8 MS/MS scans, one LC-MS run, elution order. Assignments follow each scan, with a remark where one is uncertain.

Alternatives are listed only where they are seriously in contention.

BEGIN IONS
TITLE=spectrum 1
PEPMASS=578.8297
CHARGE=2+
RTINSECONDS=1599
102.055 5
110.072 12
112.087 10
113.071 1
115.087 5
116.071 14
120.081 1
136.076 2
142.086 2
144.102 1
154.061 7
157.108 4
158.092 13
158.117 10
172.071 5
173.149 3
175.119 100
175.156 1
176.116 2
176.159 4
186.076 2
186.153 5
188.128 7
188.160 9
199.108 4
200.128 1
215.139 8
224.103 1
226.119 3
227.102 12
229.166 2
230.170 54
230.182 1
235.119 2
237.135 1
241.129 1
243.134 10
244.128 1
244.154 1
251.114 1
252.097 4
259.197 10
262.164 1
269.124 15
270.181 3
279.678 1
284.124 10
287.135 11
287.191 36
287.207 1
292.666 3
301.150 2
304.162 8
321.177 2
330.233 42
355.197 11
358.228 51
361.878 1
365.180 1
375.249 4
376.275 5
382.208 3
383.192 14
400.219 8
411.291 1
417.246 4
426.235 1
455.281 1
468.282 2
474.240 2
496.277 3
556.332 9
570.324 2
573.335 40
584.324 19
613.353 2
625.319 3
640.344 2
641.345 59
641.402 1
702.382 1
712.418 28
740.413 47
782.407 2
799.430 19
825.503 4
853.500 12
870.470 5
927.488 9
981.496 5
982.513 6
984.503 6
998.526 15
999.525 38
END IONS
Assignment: unknown

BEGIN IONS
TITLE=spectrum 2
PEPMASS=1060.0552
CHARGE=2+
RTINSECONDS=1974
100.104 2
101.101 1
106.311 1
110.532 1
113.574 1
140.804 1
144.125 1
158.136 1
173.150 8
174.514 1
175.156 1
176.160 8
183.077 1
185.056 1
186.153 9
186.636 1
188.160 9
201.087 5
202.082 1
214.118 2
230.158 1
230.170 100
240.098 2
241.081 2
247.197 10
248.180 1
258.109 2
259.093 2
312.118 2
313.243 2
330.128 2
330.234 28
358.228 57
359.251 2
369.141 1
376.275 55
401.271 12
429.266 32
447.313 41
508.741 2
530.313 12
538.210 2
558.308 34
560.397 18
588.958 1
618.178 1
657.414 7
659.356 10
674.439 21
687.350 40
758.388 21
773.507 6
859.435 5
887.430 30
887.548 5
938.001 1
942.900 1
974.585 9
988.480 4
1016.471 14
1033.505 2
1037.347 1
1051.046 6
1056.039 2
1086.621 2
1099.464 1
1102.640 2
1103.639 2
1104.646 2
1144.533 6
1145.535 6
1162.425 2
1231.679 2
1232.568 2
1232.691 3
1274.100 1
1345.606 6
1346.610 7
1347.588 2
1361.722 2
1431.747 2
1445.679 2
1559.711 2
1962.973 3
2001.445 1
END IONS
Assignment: [+229.1629]-QAEEAEEQSNVNLAK[+229.1629] picked at isotope +1 (prob. 90%)
Residues whose order the peaks leave open: none
Fragment assignments: 183.077 = internal AE-18 | 201.087 = internal AE | 202.082 = internal SN | 214.118 = internal NV | 230.170 = tag ion | 240.098 = internal EQ-18 | 241.081 = internal EE-18 | 258.109 = internal EQ | 259.093 = internal EE | 312.118 = internal AEE-18 | 330.128 = internal AEE | 330.234 = a1 | 358.228 = b1 | 359.251 = y1-17 | 376.275 = y1 | 401.271 = a2 | 429.266 = b2 | 447.313 = y2 | 530.313 = a3 | 558.308 = b3 | 560.397 = y3 | 657.414 = y4-17 | 659.356 = a4 | 674.439 = y4 | 687.350 = b4 | 758.388 = b5 | 773.507 = y5 | 859.435 = a6 | 887.430 = b6 | 887.548 = y6 | 974.585 = y7 | 988.480 = a7 | 1016.471 = b7 | 1051.046 = p-17(2+) | 1102.640 = y8 | 1103.639 = y8+i | 1104.646 = y8+2i | 1144.533 = b8 | 1145.535 = b8+i | 1231.679 = y9 | 1232.691 = y9+i | 1345.606 = b10 | 1346.610 = b10+i

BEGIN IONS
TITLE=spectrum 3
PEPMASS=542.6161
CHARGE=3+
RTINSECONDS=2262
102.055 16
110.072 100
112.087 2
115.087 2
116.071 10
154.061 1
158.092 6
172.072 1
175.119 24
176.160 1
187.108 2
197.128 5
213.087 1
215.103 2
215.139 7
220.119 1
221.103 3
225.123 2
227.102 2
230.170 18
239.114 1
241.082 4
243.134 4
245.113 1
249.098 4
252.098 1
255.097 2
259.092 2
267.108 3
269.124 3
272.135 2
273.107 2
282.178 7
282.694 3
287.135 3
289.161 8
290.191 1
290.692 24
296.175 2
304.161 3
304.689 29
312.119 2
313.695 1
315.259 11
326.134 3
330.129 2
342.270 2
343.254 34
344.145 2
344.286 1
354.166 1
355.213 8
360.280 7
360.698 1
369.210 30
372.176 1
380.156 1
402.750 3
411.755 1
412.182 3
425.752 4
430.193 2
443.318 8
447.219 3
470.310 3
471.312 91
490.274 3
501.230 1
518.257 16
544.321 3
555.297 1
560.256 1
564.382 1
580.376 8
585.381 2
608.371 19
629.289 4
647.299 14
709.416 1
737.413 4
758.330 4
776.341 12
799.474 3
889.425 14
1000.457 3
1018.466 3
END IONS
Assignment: [+229.1629]-IQHELEEAE[+14.0157]ER (prob. 45%); or [+229.1629]-LQHELEEAE[+14.0157]ER (prob. 45%)
These differ only by I and L, which have the same mass.
Fragment assignments under the best match: 102.055 = immonium E | 110.072 = immonium H | 112.087 = immonium R-17 | 158.092 = y1-17 | 175.119 = y1 | 187.108 = internal AE[+14.0157]-28 | 215.103 = internal AE[+14.0157] | 215.139 = internal EL-28 | 225.123 = internal EL-18 | 230.170 = tag ion | 239.114 = internal HE-28 | 241.082 = internal EE-18 | 243.134 = internal EL | 245.113 = internal E[+14.0157]E-28 | 249.098 = internal HE-18 | 255.097 = internal E[+14.0157]E-18 | 259.092 = internal EE | 267.108 = internal HE | 273.107 = internal E[+14.0157]E | 287.135 = y2-17 | 296.175 = b3-17(2+) | 304.161 = y2 | 304.689 = b3(2+) | 312.119 = internal EEA-18 | 315.259 = a1 | 326.134 = internal EAE[+14.0157]-18 | 330.129 = internal EEA | 343.254 = b1 | 344.145 = internal EAE[+14.0157] | 354.166 = internal ELE-18 | 360.698 = b4-17(2+) | 369.210 = b4(2+) | 372.176 = internal ELE | 425.752 = b5(2+) | 430.193 = y3-17 | 443.318 = a2 | 447.219 = y3 | 471.312 = b2 | 490.274 = b6(2+) | 501.230 = y4-17 | 518.257 = y4 | 580.376 = a3 | 608.371 = b3 | 629.289 = y5-18 | 647.299 = y5 | 709.416 = a4 | 737.413 = b4 | 758.330 = y6-18 | 776.341 = y6 | 889.425 = y7 | 1000.457 = y8-18 | 1018.466 = y8

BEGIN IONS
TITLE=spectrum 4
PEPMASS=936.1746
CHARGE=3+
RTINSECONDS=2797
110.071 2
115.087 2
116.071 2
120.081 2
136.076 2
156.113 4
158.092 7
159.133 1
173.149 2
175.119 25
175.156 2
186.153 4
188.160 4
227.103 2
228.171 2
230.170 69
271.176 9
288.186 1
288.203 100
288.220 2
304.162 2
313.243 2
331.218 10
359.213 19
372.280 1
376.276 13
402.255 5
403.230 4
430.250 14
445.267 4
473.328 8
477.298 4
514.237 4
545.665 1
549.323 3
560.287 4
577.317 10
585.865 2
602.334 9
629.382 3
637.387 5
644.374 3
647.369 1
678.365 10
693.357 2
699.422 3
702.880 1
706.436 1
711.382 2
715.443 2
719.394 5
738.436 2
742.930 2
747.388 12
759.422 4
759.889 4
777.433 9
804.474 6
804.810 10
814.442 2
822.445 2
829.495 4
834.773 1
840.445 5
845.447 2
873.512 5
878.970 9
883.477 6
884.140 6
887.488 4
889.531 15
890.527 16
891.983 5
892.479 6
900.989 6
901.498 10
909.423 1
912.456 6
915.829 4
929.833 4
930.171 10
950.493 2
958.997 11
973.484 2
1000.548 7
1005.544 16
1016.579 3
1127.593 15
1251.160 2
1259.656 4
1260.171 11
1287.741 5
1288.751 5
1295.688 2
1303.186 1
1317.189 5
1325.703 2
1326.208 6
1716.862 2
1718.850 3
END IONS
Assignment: [+229.1629]-EAFTVIDQNRDGIIDK[+229.1629]EDLR picked at isotope +1 (prob. 85%)
Residues whose order the peaks leave open: Q8-D11, G12-D15, K16-E17
Fragment assignments: 120.081 = immonium F | 158.092 = y1-17 | 175.119 = y1 | 230.170 = tag ion | 271.176 = y2-17 | 288.203 = y2 | 331.218 = a1 | 359.213 = b1 | 402.255 = a2 | 403.230 = y3 | 430.250 = b2 | 445.267 = y5(2+) | 514.237 = internal DQNR | 549.323 = a3 | 577.317 = b3 | 602.334 = internal DK[+229.1629]E | 644.374 = y9(2+) | 678.365 = b4 | 759.422 = b5-18 | 759.889 = b11(2+) | 777.433 = b5 | 889.531 = y5 | 890.527 = b6 | 891.983 = y13-18(2+) | 892.479 = b14-18(2+) | 900.989 = y13(2+) | 901.498 = y13(2+)+i | 929.833 = p-18(3+) | 930.171 = p-17(3+) | 950.493 = b15-17(2+) | 958.997 = b15(2+) | 1005.544 = b7 | 1251.160 = b18-17(2+) | 1259.656 = b18(2+) | 1287.741 = y9 | 1288.751 = y9+i

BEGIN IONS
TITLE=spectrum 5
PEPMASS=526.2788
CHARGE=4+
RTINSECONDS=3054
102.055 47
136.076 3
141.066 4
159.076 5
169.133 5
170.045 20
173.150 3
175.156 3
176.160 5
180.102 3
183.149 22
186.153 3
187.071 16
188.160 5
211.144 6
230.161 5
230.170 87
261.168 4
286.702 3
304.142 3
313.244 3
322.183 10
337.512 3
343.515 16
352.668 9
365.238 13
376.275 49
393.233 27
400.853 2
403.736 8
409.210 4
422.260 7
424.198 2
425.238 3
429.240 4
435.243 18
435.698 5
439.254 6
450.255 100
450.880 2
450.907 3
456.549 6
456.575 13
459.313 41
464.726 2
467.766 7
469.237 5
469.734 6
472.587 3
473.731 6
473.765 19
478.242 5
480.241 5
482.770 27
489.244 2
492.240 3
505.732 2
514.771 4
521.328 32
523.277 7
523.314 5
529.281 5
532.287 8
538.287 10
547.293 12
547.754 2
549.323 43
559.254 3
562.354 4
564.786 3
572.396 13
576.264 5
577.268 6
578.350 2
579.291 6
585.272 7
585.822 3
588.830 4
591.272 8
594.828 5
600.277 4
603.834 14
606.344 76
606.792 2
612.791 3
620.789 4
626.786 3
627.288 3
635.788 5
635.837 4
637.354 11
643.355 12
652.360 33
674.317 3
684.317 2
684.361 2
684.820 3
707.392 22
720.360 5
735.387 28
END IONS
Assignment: [+229.1629]-YGVGEPLESAPVLM[+15.9949]K[+229.1629] with a calcium ion in place of two protons (+37.947 Da); the site is not settled (prob. 90%)
From protein: Titin (Ttn, A2ASS6) | Protein positions: 25588-25602
Fragment assignments: 102.055 = immonium E | 136.076 = immonium Y | 230.170 = tag ion | 365.238 = a1 | 376.275 = y1 | 393.233 = b1 | 422.260 = a2 | 450.255 = b2 | 459.313 = y2-64 | 521.328 = a3 | 523.314 = y2 | 547.293 = y8-64(2+) | 549.323 = b3 | 572.396 = y3-64 | 578.350 = a4 | 579.291 = y8(2+) | 603.834 = y9-64(2+) | 606.344 = b4 | 635.837 = y9(2+) | 652.360 = y10-64(2+) | 684.361 = y10(2+) | 707.392 = a5 | 735.387 = b5

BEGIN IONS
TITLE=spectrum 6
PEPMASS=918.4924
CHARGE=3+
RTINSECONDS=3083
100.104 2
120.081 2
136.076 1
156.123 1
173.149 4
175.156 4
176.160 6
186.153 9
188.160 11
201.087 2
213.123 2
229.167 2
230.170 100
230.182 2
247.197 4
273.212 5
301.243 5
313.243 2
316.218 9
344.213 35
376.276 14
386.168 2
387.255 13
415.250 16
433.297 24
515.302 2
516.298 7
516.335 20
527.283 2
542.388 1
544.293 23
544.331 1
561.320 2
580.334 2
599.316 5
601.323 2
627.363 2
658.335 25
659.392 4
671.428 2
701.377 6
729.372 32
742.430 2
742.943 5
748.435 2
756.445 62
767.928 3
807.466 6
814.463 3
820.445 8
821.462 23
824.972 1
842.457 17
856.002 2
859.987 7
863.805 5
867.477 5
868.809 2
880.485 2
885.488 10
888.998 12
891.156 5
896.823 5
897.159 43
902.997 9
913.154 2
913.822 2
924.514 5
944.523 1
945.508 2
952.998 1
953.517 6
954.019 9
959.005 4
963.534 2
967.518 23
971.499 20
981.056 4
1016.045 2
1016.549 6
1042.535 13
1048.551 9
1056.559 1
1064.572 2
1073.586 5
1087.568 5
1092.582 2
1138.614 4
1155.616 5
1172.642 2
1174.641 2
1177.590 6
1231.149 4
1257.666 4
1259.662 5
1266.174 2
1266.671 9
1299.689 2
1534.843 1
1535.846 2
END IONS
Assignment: [+229.1629]-NAENAIEALK[+229.1629]EYEPE[+14.0157]M[+15.9949]GK[+229.1629] (prob. 90%)
Mass error: -0.3 ppm | Residues whose order the peaks leave open: K10-E11
Fragment assignments: 136.076 = immonium Y | 201.087 = internal AE | 230.170 = tag ion | 316.218 = a1 | 344.213 = b1 | 376.276 = y1 | 386.168 = internal AENA | 387.255 = a2 | 415.250 = b2 | 433.297 = y2 | 516.298 = a3 | 516.335 = y3-64 | 542.388 = internal ALK[+229.1629] | 544.293 = b3 | 580.334 = y3 | 658.335 = b4 | 659.392 = y4-64 | 671.428 = internal EALK[+229.1629] | 701.377 = a5 | 729.372 = b5 | 748.435 = b10-17(2+) | 756.445 = y5-64 | 814.463 = a6 | 820.445 = y5 | 821.462 = b11(2+) | 842.457 = b6 | 885.488 = y6-64 | 897.159 = p-64(3+) | 902.997 = b12(2+) | 959.005 = b13-17(2+) | 967.518 = b13(2+) | 971.499 = b7 | 1016.045 = b14(2+) | 1042.535 = b8 | 1048.551 = y7-64 | 1087.568 = b15(2+) | 1155.616 = b9 | 1177.590 = y8-64 | 1534.843 = y9-64 | 1535.846 = y9-64+i

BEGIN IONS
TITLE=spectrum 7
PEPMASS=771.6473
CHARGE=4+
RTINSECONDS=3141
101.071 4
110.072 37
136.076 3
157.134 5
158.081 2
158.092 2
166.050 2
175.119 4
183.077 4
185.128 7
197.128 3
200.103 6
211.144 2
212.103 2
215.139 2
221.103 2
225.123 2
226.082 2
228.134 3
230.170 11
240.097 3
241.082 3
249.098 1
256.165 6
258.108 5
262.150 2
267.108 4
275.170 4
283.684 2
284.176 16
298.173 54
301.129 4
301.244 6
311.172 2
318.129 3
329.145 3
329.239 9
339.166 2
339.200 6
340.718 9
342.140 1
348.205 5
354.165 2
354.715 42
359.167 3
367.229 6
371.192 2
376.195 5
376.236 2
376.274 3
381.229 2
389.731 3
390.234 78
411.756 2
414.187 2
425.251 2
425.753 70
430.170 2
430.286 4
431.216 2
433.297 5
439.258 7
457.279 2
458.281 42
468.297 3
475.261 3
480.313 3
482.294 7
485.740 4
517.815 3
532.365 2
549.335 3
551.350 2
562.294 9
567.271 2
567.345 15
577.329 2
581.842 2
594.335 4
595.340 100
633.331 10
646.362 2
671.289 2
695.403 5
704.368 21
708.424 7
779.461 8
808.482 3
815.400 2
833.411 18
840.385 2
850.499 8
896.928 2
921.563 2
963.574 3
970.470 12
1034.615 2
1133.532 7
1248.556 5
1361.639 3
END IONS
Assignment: [+229.1629]-DHIIAAHEAFLNTITSRC[+57.0215]LLDSNSR (prob. 65%); or [+229.1629]-DIHIAAHEAFLNTITSRC[+57.0215]LLDSNSR (prob. 10%)
The peaks leave doubt about the order of one residue pair.
Fragment assignments under the best match: 110.072 = immonium H | 157.134 = internal IA-28 | 158.092 = y1-17 | 175.119 = y1 | 185.128 = internal IA | 197.128 = internal TI-18 | 215.139 = internal TI | 228.134 = internal LN | 230.170 = tag ion | 249.098 = internal HE-18 | 256.165 = internal IAA | 262.150 = y2 | 267.108 = internal HE | 298.173 = b3(2+) | 354.715 = b4(2+) | 359.167 = y3-17 | 376.195 = y3 | 381.229 = b5-18(2+) | 390.234 = b5(2+) | 425.753 = b6(2+) | 567.345 = a3 | 577.329 = b3-18 | 595.340 = b3 | 708.424 = b4 | 779.461 = b5 | 850.499 = b6

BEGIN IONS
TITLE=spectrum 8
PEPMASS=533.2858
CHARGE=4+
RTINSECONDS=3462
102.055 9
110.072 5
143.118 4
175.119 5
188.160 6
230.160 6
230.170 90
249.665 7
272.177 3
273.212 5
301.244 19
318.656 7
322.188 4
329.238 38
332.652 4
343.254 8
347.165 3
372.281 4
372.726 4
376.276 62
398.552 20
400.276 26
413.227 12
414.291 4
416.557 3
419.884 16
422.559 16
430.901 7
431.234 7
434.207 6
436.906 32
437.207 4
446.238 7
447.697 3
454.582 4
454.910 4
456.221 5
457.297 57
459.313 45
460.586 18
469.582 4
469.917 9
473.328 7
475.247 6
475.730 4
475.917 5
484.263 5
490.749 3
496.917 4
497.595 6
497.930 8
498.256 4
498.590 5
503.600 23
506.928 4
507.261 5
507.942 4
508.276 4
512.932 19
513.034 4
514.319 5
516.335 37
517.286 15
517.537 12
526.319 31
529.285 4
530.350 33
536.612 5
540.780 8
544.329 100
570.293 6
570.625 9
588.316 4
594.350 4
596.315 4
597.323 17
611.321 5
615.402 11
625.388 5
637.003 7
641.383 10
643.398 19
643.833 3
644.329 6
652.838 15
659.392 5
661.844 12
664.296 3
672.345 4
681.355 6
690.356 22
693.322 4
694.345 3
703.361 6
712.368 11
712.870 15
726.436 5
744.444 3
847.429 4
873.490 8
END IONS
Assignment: [+229.1629]-VAGSVTELIQAAEAM[+15.9949]K[+229.1629] and a calcium ion in place of two protons (+37.947 Da), position not fixed by the fragments (prob. 90%)
From protein: Talin-1 (Tln1, P26039) | Protein positions: 2276-2291
Fragment assignments: 102.055 = immonium E | 230.170 = tag ion | 301.244 = a1 | 329.238 = b1 | 372.281 = a2 | 376.276 = y1 | 400.276 = b2 | 457.297 = b3 | 459.313 = y2-64 | 516.335 = a4 | 517.286 = p-64(4+) | 517.537 = p-64(4+)+i | 526.319 = b4-18 | 530.350 = y3-64 | 544.329 = b4 | 594.350 = y3 | 615.402 = a5 | 625.388 = b5-18 | 643.398 = b5 | 726.436 = b6-18 | 744.444 = b6 | 873.490 = b7

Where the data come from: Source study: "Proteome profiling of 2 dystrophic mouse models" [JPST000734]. The analysed material came from Mus musculus. Sample details: strain: C57BL/6 background; material: tibialis anterior muscle; health: mixed: healthy and Duchenne muscular dystrophy models; multiplexed genotypes: wild type, mdx, mdx52 (3 mice each); fraction: IEF fraction 52. For digestion, trypsin was used. Acquired on Q Exactive with HCD.